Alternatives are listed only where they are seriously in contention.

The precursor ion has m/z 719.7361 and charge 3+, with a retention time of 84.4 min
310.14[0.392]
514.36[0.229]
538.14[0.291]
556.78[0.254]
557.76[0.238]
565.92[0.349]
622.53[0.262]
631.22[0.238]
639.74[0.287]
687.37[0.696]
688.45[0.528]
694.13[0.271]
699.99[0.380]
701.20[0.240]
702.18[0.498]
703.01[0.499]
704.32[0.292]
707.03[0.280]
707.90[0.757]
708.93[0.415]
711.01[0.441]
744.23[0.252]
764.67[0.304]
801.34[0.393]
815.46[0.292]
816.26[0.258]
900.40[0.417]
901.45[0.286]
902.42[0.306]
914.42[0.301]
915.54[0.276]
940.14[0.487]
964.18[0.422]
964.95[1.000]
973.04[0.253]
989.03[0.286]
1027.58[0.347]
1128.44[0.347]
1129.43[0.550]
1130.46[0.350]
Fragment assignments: y7 = 687.37; y8 = 801.34; y9 = 902.42; y12++ = 565.92; y13++ = 622.53; y20++ = 973.04; b6 = 631.22; b8 = 815.46; b9 = 914.42; b10 = 1027.58; b10++ = 514.36; y12-H2O++ = 556.78
Proposed peptide: IVAAYLLAVLGGNTNPSAGDLK (90%)
PTMs: none
Mass error: +1.1 ppm
Intensity explained: 26%
Observed mass: 2156.186 Da
Residues the ladder does not order: I1-V2, A3-L6, L7-A8, G11-N13, P16-K22

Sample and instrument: The enzyme used for digestion was trypsin. The data were collected using CID fragmentation. Low-resolution MS/MS; allow 0.5 m/z on fragment masses.